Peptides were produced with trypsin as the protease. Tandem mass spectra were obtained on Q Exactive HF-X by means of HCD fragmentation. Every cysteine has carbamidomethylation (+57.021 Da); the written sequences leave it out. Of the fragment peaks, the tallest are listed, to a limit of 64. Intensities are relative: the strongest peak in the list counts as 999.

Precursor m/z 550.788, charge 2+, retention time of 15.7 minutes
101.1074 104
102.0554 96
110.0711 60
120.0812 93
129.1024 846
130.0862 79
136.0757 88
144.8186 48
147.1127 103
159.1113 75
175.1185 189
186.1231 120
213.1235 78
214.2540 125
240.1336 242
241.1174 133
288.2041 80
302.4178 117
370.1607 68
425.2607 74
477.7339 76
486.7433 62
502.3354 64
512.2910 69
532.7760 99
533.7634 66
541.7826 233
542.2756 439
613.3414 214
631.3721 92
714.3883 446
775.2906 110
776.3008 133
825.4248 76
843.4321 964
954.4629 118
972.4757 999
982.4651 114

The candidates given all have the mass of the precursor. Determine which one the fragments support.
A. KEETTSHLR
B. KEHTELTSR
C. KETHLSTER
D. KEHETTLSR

The answer is KEETTSHLR, option A. b and y ions matched to peaks: 9 for A, 4 for B, 4 for C and 4 for D.

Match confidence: secure, 99%
Ions assigned: y1 = 175.1185 | y2 = 288.2041 | y3 = 425.2607 | y4 = 512.2910 | y5 = 613.3414 | y6 = 714.3883 | y7 = 843.4321 | y8 = 972.4757 | y8^2 = 486.7433 | y7-18 = 825.4248 | y8-18 = 954.4629 | y8-18^2 = 477.7339 | b2-18 = 240.1336 | b2-17 = 241.1174 | b3-17 = 370.1607 | a1 = 101.1074 | precursor-18^2 = 541.7826 | precursor-17^2 = 542.2756 | imm E = 102.0554 | imm H = 110.0711